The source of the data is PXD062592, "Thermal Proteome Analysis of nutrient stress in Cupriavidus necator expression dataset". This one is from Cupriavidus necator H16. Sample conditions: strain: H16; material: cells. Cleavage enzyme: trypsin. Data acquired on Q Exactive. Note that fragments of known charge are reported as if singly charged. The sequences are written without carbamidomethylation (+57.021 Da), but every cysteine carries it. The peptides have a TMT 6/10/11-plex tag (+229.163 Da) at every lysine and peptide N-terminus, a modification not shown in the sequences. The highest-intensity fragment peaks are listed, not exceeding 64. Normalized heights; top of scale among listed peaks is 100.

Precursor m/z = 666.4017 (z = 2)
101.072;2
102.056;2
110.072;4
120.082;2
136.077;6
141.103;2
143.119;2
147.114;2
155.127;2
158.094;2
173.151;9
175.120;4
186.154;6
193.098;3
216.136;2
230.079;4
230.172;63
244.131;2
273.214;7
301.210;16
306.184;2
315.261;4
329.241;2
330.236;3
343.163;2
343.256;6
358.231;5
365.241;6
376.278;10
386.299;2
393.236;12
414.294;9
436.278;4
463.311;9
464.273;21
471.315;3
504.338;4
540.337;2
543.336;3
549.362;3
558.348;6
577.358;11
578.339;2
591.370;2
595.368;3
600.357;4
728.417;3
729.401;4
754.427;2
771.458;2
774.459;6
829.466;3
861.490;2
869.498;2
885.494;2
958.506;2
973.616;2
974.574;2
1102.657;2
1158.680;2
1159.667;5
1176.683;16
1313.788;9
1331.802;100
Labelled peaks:
1331.802  precursor+
230.172  cleaved tag
376.278  y1+
358.231  b1+
504.338  y3+
729.401  b4+
600.357  b3+
330.236  a1+
471.315  b2+
885.494  b6+
974.574  y7+
102.056  imm E
101.072  imm Q
861.490  y6+
Putative peptide: QIEEVGAK [fairly high]
Mods: only the fixed ones | Elemental formula: C53[13C]8H104N12[15N]2O18 | Precursor mass error: +2.0 ppm | Species: Cupriavidus necator | Precursor neutral mass: 1330.789 Da